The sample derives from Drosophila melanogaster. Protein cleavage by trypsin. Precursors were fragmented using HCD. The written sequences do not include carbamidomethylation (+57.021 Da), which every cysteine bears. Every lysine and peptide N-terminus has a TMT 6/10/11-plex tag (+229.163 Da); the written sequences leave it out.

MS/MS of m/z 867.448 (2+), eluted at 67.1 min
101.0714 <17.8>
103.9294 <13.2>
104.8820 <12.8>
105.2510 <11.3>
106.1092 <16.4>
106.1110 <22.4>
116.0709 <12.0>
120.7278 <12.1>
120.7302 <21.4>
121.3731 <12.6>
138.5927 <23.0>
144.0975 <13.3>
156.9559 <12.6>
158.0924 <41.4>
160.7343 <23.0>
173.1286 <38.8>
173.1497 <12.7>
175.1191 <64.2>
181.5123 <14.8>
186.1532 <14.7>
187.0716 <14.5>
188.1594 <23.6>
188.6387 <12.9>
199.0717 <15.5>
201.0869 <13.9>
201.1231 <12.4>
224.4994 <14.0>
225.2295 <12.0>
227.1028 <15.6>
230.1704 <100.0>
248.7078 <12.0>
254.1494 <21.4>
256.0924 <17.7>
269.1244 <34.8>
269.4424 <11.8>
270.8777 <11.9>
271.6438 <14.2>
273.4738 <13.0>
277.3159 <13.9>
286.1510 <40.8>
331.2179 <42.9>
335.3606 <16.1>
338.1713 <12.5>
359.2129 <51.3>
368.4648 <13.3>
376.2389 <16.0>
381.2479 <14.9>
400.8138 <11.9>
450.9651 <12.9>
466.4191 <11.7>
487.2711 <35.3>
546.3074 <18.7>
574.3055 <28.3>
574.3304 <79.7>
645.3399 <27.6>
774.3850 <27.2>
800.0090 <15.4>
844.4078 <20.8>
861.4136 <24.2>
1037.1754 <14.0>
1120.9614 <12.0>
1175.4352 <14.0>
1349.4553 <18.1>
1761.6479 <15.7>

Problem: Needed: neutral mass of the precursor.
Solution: 1732.881 Da = 2 × (m/z − 1.00728).

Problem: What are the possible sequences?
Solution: EQSAESLADASLQR (very strong)

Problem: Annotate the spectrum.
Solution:
230.1704 intact tag
574.3304 y5
175.1191 y1
359.2129 b1
331.2179 a1
158.0924 y1-NH3
286.1510 y2-NH3
487.2711 b2
574.3055 b3
645.3399 b4
774.3850 b5
861.4136 b6
546.3074 a3
101.0714 imm. Q

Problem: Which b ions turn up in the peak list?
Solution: b1, b2, b3, b4, b5 and b6.

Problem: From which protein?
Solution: TIM2 protein (timeout, Q9NAX2), residues 227 to 240.